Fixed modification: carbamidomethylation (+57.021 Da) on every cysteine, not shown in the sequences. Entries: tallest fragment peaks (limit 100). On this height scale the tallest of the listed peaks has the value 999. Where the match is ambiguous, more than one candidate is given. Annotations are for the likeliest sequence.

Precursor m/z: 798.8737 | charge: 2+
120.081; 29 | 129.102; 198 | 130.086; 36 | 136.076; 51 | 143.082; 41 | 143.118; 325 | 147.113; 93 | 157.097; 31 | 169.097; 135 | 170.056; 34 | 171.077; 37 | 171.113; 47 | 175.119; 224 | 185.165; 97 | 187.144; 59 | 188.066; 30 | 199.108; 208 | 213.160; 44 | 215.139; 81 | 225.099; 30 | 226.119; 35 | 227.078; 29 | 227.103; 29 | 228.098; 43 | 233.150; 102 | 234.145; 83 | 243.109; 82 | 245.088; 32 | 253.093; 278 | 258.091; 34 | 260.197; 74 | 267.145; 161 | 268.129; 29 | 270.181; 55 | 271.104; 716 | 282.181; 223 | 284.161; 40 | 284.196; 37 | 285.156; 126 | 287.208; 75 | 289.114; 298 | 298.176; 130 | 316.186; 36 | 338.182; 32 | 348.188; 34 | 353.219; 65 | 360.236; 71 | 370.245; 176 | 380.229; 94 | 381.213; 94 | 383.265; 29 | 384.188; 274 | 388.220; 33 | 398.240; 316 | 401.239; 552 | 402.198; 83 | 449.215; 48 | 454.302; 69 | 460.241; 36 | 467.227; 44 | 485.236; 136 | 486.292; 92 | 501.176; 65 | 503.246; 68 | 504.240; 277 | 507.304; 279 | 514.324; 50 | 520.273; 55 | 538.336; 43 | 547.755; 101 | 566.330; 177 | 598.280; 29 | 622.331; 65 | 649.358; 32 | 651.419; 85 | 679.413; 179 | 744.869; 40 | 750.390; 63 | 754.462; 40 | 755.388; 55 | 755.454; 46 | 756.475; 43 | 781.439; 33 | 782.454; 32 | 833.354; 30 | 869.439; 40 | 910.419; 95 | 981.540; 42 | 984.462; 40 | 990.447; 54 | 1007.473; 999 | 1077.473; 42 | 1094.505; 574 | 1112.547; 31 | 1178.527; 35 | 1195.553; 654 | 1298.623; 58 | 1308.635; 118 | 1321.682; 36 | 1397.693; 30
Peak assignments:
mz,ion
175.119,y1 +R
360.236,y3 +GK
507.304,y4 +F
622.331,y5 +D
750.390,y6 +Q
910.419,y7 +C
1007.473,y8 +P
504.240,y8^2+
1094.505,y9 +S
547.755,y9^2+
1195.553,y10 +T
598.280,y10^2+
1308.635,y11 +L
188.066,b2 +(carb)-GS
289.114,b3 +T
402.198,b4 +L
503.246,b5 +T
990.447,y8-NH3
1077.473,y9-NH3
1178.527,y10-NH3
170.056,b2-H2O
271.104,b3-H2O
384.188,b4-H2O
485.236,b5-H2O
187.144,internal TL-CO
215.139,internal TL
258.091,internal PC
298.176,internal TLT-H2O
316.186,internal TLT
501.176,internal PCQD
120.081,Imm-F
Best match: (carb)-GSTLTSPCQDFGKR - 0.99
PTMs: carbamylation on the N-terminus | Chemical formula: C65H105N21O24S | Backbone bonds with an ion: 11 of 13 | Protein: Pleckstrin (PLEK, P08567) | Order taken from the database: G1-S2, G12-K13

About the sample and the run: This one is from Homo sapiens. Proteolysis was carried out with trypsin. Fragmentation technique: HCD.